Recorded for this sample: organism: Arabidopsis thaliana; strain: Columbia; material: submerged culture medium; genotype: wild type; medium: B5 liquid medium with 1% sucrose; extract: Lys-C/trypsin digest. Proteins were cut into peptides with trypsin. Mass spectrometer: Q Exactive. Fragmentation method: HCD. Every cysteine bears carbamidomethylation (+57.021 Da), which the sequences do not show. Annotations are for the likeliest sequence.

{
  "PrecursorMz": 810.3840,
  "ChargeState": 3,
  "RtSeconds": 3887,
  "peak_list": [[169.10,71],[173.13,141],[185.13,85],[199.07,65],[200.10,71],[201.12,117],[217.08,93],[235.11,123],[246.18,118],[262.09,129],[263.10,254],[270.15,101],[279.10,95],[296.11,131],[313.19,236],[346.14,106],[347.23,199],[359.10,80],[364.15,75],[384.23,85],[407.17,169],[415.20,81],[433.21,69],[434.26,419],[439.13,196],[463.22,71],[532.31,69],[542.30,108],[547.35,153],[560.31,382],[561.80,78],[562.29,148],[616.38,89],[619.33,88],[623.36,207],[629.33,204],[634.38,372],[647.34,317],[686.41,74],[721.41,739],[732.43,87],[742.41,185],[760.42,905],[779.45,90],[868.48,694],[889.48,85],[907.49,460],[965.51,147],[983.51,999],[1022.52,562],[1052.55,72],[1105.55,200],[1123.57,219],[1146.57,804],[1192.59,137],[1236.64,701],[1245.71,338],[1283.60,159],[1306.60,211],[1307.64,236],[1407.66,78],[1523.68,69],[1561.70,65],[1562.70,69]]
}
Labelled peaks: b2-NH3 = 169.10; internal-SI-CO = 173.13; internal-DT-H2O = 199.07; internal-SI = 201.12; internal-DT = 217.08; internal-FS = 235.11; y2 = 246.18; internal-TC = 262.09; internal-FD = 263.10; internal-FDT-H2O = 346.14; y3 = 347.23; internal-FDT = 364.15; y4 = 434.26; internal-CYD = 439.13; internal-SLFD = 463.22; a6 = 532.31; b6-H2O = 542.30; y5 = 547.35; b6 = 560.31; b11^2 = 562.29; b7-H2O = 629.33; y6 = 634.38; b7 = 647.34; y7 = 721.41; b8-H2O = 742.41; b8 = 760.42; y8 = 868.48; b9-H2O = 889.48; b9 = 907.49; y9 = 983.51; b10 = 1022.52; b11-H2O = 1105.55; b11 = 1123.57; y10 = 1146.57; b12 = 1283.60; y11 = 1306.60; y12 = 1407.66; b14 = 1561.70; b14 M+1 = 1562.70
Candidate: KGSSSISLFDTCYDFSSLSTVK (0.90)
PTMs: only the fixed ones | Monoisotopic mass: 2428.1468 Da | Mass error: -6.8 ppm | Matched intensity: 74% | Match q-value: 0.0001 | Residues the ladder does not order: K1-I6, V21-K22
Further peaks fit a co-eluting peptide: ALQAPSSWYGLISAR, charge 2, m/z 810.42; its peaks: b2 = 185.13; b3 = 313.19; b4 = 384.23; y6 = 616.38; y7 = 779.45; y9 = 1052.55; y11 = 1236.64